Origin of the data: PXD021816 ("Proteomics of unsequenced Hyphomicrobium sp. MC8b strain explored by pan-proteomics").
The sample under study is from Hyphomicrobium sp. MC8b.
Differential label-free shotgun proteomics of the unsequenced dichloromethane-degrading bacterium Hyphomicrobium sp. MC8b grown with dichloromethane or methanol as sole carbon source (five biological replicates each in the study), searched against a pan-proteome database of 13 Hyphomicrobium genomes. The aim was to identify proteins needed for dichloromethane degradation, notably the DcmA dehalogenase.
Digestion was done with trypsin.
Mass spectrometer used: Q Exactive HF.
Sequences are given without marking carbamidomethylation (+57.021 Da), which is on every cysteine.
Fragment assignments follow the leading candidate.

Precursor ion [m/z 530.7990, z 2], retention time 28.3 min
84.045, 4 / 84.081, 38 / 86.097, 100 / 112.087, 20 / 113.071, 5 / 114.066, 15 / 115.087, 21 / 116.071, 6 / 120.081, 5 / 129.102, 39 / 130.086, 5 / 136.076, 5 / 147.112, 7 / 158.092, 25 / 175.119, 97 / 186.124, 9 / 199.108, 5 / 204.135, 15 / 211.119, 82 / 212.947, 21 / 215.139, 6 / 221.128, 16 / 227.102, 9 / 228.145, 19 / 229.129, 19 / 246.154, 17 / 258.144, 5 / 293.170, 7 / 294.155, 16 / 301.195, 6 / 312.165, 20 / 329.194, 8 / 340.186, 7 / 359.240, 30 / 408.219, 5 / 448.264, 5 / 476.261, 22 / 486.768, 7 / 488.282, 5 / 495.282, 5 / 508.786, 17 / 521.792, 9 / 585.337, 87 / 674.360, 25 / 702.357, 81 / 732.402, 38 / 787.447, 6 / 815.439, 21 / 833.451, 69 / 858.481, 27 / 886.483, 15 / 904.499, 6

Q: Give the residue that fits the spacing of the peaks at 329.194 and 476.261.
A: The gap comes to 147.067. The residue that fits is phenylalanine (F), residue mass 147.068.

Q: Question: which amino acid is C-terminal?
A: Arginine (R).

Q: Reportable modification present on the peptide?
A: None.

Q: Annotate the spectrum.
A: 175.119 y1, 246.154 y2, 359.240 y3, 488.282 y4, 585.337 y5, 293.170 y5 2+, 732.402 y6, 833.451 y7, 495.282 y8 2+, 228.145 b2, 329.194 b3, 476.261 b4, 702.357 b6, 815.439 b7, 408.219 b7 2+, 886.483 b8, 158.092 y1-NH3, 229.129 y2-NH3, 486.768 y8-NH3 2+, 211.119 b2-NH3, 312.165 b3-NH3, 301.195 a3, 448.264 a4, 674.360 a6, 787.447 a7, 858.481 a8, 521.792 precursor-H2O 2+, 199.108 int(PE-CO), 227.102 int(PE), 340.186 int(PEI), 84.045 imm(E-H2O), 86.097 imm(L/I), 112.087 imm(R-NH3), 120.081 imm(F)

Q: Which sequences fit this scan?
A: ARTFPEIAR
Assignment confidence: firm, 99%

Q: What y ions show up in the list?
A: y1, y2, y3, y4, y5, y6, y7 and y8.